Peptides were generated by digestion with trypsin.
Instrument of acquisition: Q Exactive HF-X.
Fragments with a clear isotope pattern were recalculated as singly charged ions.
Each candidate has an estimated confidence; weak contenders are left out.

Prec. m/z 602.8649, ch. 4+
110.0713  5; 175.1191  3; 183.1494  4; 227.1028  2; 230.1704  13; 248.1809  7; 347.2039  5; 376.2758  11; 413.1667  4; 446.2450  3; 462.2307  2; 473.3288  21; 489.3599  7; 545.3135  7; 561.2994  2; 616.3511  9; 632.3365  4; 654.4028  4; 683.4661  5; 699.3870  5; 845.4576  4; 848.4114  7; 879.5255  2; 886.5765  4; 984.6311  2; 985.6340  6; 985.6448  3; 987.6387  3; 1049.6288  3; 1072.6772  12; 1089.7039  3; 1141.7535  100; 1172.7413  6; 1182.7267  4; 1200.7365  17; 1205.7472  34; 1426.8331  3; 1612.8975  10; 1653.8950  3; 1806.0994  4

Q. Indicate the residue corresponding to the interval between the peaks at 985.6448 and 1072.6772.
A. The residue mass of serine (S) is 87.0320, which matches the gap of 87.0324.

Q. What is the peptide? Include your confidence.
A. (+229.16)-AK(+229.16)VEVSQPEADLPLPK(+229.16) (near certain, 99%)

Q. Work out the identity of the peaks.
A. 473.3288: y2; 1200.7365: b7; 230.1704: tag ion; 1072.6772: b6; 376.2758: y1; 1612.8975: b11; 1172.7413: a7; 683.4661: y4; 413.1667: int. PEAD; 1182.7267: b7-H2O; 886.5765: b4; 985.6448: b5; 1426.8331: b9

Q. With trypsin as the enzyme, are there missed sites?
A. The peptide has 1, after K2.